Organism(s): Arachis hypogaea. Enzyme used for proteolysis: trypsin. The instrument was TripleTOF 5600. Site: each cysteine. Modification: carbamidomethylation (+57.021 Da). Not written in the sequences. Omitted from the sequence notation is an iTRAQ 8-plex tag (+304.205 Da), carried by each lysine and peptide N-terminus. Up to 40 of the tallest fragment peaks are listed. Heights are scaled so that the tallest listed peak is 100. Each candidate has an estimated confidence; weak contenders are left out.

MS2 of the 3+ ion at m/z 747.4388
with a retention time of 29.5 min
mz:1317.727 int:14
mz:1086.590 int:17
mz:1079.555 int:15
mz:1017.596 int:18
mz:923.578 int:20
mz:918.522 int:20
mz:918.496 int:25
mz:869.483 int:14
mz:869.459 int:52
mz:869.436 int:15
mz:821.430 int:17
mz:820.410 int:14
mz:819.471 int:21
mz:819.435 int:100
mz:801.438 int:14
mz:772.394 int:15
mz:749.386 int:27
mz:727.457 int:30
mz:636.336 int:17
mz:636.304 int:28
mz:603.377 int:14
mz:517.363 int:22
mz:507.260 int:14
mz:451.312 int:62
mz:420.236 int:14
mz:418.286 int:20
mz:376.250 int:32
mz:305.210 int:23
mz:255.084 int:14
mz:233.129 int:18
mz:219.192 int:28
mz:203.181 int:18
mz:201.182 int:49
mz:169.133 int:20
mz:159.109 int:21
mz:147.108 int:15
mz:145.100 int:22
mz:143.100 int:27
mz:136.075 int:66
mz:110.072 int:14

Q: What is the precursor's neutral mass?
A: The neutral mass is 2239.295 Da, from (m/z − 1.00728) × 3.

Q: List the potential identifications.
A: ALNSEVVSVNPVYLK
Reliability: 99%

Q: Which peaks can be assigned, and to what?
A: {"y1+": 451.312, "y3+": 727.457, "y5+": 923.578, "y12++": 819.471, "b1+": 376.250, "b3+": 603.377, "b5+": 819.435, "b6+": 918.522, "b7+": 1017.596, "b10+": 1317.727, "b5-H2O+": 801.438, "b8-H2O+": 1086.590, "immonium Y": 136.075, "intact tag": 305.210}

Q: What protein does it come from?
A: N-acyl-aliphatic-L-amino acid amidohydrolase (Ahy_B10g103540, A0A444X3R1), residues 279 to 293 (not unique: other genes encoding it, 1).

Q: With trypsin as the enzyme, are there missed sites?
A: None present.

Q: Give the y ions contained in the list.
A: y1, y3, y5 and y12.

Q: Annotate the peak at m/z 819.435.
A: At m/z 819.435: b5+, corresponding to the first 5 residues (ALNSE), charge 1+.